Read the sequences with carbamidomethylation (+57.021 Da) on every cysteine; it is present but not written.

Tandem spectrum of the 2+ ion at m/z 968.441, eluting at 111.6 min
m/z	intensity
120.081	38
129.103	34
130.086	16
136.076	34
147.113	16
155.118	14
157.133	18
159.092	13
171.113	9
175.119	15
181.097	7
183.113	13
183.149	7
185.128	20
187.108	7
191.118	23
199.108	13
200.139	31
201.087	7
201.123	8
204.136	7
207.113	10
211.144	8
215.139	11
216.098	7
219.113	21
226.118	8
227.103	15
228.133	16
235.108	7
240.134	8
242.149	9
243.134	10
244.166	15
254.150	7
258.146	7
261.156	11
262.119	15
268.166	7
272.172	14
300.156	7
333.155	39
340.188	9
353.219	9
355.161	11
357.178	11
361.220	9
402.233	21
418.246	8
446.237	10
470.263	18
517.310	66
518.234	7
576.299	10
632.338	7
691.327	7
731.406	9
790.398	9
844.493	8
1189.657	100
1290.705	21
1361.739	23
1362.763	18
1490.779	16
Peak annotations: 147.113 -> y1, 261.156 -> y2, 576.299 -> y5, 691.327 -> y6, 790.398 -> y7, 129.103 -> y1-H2O, 130.086 -> y1-NH3, 120.081 -> imm. F, 136.076 -> imm. Y
Possible identities:
* YGDNLCFYIVDLSDNK (90%)
Chemical formula: C86H126N20O29S
Calculated monoisotopic mass: 1934.8720 Da
Bond coverage: 5 of 15
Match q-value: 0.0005
Order not fixed by the main ion series: Y1-I9, L12-D14

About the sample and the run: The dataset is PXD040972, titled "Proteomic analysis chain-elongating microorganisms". A chain-elongating enrichment culture dominated by Clostridium kluyveri was grown in batch bioreactors with ethanol as the only substrate (or with added acetate or butyrate) to test whether the catabolic stoichiometry shifts, for example to direct ethanol-to-hexanoate conversion. Whole-cell shotgun proteomics compared biomass from the inoculum with samples taken at the start of later metabolic phases of the ethanol-only batch, each injected in technical replicate. Cell pellets lysed by bead beating in TEAB/NaDOC/B-PER, TCA precipitation, reduction, alkylation, trypsin digestion, HLB SPE; nanoLC C18 (EASY-nLC 1200) with Q Exactive Plus Orbitrap, DDA top 10, label-free quantification. Sample details: organism: Clostridium kluyveri-dominated enrichment culture; material: cell pellet; medium: mineral medium. The sample was digested using trypsin. Fragmented using HCD.